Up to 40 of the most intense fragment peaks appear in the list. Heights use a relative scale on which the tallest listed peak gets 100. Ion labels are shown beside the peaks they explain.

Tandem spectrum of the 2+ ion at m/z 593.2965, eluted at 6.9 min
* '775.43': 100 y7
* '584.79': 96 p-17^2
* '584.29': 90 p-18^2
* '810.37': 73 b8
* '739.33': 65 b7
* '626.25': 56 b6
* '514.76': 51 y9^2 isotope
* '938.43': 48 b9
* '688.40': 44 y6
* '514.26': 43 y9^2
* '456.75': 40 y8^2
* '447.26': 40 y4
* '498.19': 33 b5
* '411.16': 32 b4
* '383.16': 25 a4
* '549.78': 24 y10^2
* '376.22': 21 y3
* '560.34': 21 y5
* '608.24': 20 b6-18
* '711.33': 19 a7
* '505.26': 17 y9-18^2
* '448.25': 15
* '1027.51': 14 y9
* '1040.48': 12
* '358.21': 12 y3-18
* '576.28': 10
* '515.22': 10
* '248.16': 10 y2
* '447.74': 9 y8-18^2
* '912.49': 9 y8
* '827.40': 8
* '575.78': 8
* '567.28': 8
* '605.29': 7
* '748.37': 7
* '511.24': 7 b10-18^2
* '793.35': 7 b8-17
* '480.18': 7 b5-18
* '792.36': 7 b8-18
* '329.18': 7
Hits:
* SADHSQIAQTK: confident, 99%
Precursor error: -0.1 ppm
Explained intensity: 92%
Bonds covered: 9 of 10
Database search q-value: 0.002
Protein match: Major capsid protein (14, Q9B0A7)
Protein positions: 4-14
Species: Mycobacterium phage
Neutral mass: 1184.578 Da
Termini: one end was not made by the enzyme

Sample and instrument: Sample origin: Mycobacterium phage Bxb1. The sample: material: purified phage particles; extract: SDS lysate, S-trap tryptic digest. The digesting enzyme was trypsin. Acquired on timsTOF Pro 2.